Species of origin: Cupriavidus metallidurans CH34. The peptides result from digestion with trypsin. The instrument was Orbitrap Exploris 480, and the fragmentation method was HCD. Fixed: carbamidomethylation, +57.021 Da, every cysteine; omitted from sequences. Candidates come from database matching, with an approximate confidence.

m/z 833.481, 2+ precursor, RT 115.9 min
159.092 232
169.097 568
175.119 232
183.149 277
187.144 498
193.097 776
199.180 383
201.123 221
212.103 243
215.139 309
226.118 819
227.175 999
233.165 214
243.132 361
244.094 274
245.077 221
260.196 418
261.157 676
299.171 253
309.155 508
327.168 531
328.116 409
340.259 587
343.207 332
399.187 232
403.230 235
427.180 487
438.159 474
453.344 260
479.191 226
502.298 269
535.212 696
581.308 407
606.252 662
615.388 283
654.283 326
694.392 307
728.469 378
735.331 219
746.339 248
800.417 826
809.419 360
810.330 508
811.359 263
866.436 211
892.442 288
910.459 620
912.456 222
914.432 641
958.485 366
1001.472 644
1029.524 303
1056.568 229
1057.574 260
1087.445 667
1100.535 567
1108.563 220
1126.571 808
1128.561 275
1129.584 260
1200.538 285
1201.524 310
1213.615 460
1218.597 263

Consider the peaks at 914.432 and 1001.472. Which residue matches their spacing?
The spacing comes out at 87.040. That corresponds to serine (S), residue mass 87.032.

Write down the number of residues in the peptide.
15 amino acid residues.

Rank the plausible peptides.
{"ILLIIVSPEGDVQNR": 0.99}

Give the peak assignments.
mz,ion
175.119,y1+
914.432,y8+
1001.472,y9+
1100.535,y10+
1213.615,y11+
227.175,b2+
340.259,b3+
453.344,b4+
199.180,a2+
Another precursor seems to contribute: SGSIVHIDTPQTIADGAQTQHLGQYTFSIIK, charge 4, m/z 832.43; its peaks: y2+ 260.196, b6+ 581.308, b7+ 694.392, b8+ 809.419, b9+ 910.459, y9+ 1056.568